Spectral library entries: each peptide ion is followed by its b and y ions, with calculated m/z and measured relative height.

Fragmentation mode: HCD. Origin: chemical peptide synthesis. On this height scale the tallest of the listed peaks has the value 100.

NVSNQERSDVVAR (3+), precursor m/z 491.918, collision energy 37
175.119 : 14% y1
214.119 : 5% b2
246.156 : 6% y2
345.224 : 6% y3
401.730 : 7% y7²⁺
444.293 : 19% y4
466.251 : 5% y8²⁺
530.281 : 4% y9²⁺
559.320 : 2% y5
587.302 : 14% y10²⁺
630.818 : 100% y11²⁺
646.352 : 7% y6
680.352 : 6% y12²⁺

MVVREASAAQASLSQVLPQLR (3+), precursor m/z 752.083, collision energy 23
175.119 : 5% y1
231.116 : 1% b2
257.161 : 2% y4²⁺
288.203 : 2% y2
416.262 : 1% y3
422.721 : 2% b8²⁺
427.266 : 2% y7²⁺
458.239 : 5% b9²⁺
470.782 : 2% y8²⁺
513.314 : 100% y4
522.269 : 15% b10²⁺
557.787 : 17% b11²⁺
570.840 : 1% y10²⁺
601.303 : 12% b12²⁺
615.328 : 2% b5
626.398 : 50% y5
657.845 : 5% b13²⁺
670.388 : 2% y12²⁺
686.365 : 6% b6
701.361 : 9% b14²⁺
725.467 : 27% y6
765.391 : 12% b15²⁺
773.397 : 2% b7
814.925 : 38% b16²⁺
820.460 : 1% y16²⁺
844.435 : 9% b8
853.525 : 16% y7
871.467 : 9% b17²⁺
915.472 : 12% b9
940.557 : 35% y8
1043.530 : 8% b10
1053.641 : 6% y9
1114.567 : 8% b11
1140.674 : 6% y10
1201.599 : 6% b12
1211.711 : 2% y11
1314.683 : 6% b13
1401.715 : 2% b14

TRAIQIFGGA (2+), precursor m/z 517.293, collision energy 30
147.076 : 45% y2
204.098 : 42% y3
258.156 : 3% b2
285.672 : 18% b5²⁺
329.193 : 4% b3
342.214 : 7% b6²⁺
351.166 : 28% y4
415.748 : 4% b7²⁺
442.277 : 12% b4
444.259 : 3% b8²⁺
464.250 : 5% y5
570.336 : 55% b5
683.420 : 100% b6
830.488 : 74% b7
887.510 : 38% b8
944.531 : 9% b9

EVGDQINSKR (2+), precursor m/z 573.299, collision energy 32
175.119 : 19% y1
229.118 : 10% b2
303.214 : 5% y2
373.219 : 13% y6²⁺
390.246 : 14% y3
430.733 : 6% y7²⁺
459.244 : 36% y8²⁺
504.289 : 57% y4
508.778 : 19% y9²⁺
529.225 : 2% b5
617.373 : 37% y5
745.432 : 34% y6
860.458 : 12% y7
917.480 : 100% y8
971.479 : 1% b9

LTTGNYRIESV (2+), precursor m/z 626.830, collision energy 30
118.086 : 12% y1
205.118 : 35% y2
215.139 : 44% b2
403.711 : 2% b7²⁺
519.764 : 6% y9²⁺
603.346 : 10% y5
766.409 : 12% y6
806.416 : 8% b7
880.452 : 12% y7
919.500 : 6% b8
937.474 : 52% y8
1038.521 : 100% y9
1048.542 : 15% b9
1139.569 : 27% y10

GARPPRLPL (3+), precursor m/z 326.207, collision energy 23
229.155 : 7% y2
285.167 : 5% b3
318.190 : 65% b6²⁺
346.726 : 2% y6²⁺
374.732 : 100% b7²⁺
423.259 : 4% b8²⁺
424.777 : 12% y7²⁺
460.295 : 8% y8²⁺
498.340 : 2% y4
595.393 : 5% y5
692.445 : 1% y6

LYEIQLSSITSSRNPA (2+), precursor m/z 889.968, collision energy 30
187.108 : 77% y2
277.155 : 71% b2
301.151 : 3% y3
406.197 : 94% b3
457.252 : 7% y4
519.281 : 18% b4
544.284 : 15% y5
631.316 : 30% y6
647.340 : 20% b5
732.363 : 63% y7
760.424 : 12% b6
833.426 : 5% y15²⁺
845.448 : 25% y8
847.456 : 5% b7
932.480 : 43% y9
934.488 : 5% b8
1019.512 : 100% y10
1132.596 : 66% y11
1260.654 : 57% y12
1373.738 : 19% y13
1502.781 : 11% y14
1592.828 : 6% b14

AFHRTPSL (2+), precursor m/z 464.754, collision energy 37
110.071 : 51% Imm-H
132.102 : 15% y1
219.113 : 5% b2
219.134 : 9% y2
256.640 : 6% b4²⁺
307.164 : 6% b5²⁺
316.187 : 15% y3
355.701 : 56% y6²⁺
417.234 : 7% y4
429.235 : 9% y7²⁺
512.273 : 16% b4
573.336 : 59% y5
613.320 : 12% b5
710.394 : 100% y6
797.405 : 3% b7
857.463 : 8% y7

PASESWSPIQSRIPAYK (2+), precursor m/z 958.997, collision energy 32
147.113 : 28% y1
169.097 : 65% b2
256.129 : 57% b3
310.176 : 31% y2
381.213 : 6% y3
385.172 : 49% b4
472.204 : 31% b5
478.266 : 76% y4
586.843 : 8% y10²⁺
591.350 : 7% y5
658.283 : 10% b6
745.315 : 13% b7
747.451 : 7% y6
834.483 : 23% y7
874.952 : 6% y15²⁺
885.944 : 3% b16²⁺
962.542 : 20% y8
1075.626 : 7% y9
1172.679 : 100% y10
1259.711 : 64% y11
1326.644 : 7% b12
1439.728 : 8% b13
1445.790 : 14% y12
1532.822 : 6% y13

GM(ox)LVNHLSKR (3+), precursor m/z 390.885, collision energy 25
175.119 : 9% y1
205.064 : 25% b2
252.169 : 1% y4²⁺
303.214 : 1% y2
318.148 : 5% b3
320.698 : 12% y5²⁺
377.720 : 27% y6²⁺
390.246 : 15% y3
427.254 : 40% y7²⁺
483.796 : 100% y8²⁺
503.330 : 14% y4
640.389 : 7% y5
754.432 : 11% y6

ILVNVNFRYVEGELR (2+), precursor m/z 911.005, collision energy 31
175.119 : 50% y1
227.175 : 33% b2
288.203 : 100% y2
474.267 : 50% y4
1347.742 : 33% b11
1533.806 : 33% b13

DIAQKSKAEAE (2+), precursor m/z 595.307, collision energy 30
148.060 : 32% y1
219.098 : 37% y2
229.118 : 72% b2
300.155 : 22% b3
428.214 : 10% b4
481.251 : 100% y9²⁺
486.261 : 19% b9²⁺
521.780 : 36% b10²⁺
537.793 : 30% y10²⁺
547.272 : 10% y5
634.304 : 42% y6
762.399 : 58% y7
842.473 : 9% b8
890.458 : 15% y8
961.495 : 39% y9
971.516 : 16% b9